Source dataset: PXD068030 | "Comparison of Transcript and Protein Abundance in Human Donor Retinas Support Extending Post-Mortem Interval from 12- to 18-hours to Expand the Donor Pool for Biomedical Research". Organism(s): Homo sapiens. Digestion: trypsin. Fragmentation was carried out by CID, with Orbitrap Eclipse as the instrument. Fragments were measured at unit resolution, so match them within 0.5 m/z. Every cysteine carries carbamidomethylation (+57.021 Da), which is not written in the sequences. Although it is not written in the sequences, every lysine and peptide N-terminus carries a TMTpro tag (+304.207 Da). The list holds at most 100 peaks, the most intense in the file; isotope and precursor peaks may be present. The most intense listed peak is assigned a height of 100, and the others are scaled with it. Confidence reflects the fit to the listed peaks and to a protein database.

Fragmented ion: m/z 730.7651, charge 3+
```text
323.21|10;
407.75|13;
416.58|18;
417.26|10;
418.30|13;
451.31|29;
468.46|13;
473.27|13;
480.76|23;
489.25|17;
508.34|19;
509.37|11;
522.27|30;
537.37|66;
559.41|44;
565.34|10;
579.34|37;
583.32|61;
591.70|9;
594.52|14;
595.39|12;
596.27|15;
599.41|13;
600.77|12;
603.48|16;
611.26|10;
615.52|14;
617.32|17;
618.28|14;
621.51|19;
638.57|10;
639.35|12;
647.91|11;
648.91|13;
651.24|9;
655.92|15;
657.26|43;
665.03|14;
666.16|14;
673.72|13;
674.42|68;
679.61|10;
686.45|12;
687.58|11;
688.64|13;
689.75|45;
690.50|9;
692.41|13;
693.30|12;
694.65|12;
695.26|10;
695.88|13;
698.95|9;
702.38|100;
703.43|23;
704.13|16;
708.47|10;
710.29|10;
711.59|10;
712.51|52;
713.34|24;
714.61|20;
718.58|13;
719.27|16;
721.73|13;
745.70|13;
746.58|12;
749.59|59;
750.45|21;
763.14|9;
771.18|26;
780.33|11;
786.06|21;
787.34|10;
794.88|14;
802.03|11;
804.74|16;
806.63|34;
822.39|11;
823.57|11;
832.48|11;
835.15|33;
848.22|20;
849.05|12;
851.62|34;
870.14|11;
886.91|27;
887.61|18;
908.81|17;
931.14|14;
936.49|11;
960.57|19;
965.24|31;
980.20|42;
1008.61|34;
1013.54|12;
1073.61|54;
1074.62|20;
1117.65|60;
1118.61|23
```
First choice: ALETIQIPASLGLGFISR - 0.99
Calculated mass: 2189.2744 Da
Precursor mass error: -0.4 ppm
Matched intensity: 31%
Protein match: Unconventional myosin-Va (MYO5A, Q9Y4I1)
Protein's organism: Homo sapiens
Precursor neutral mass: 2189.273 Da
Peak annotations: y4 (522.27), y5 (579.34), y6 (692.41), y7 (749.59), y11 (1117.65), y11²⁺ (559.41), y16²⁺ (851.62), b5 (832.48), b6 (960.57), b7 (1073.61), b9²⁺ (621.51), b10²⁺ (665.03), b13²⁺ (806.63), b14²⁺ (835.15), b16²⁺ (965.24), b17²⁺ (1008.61), b11-H2O²⁺ (712.51), y7+i (750.45), b7+i (1074.62), y11+i (1118.61)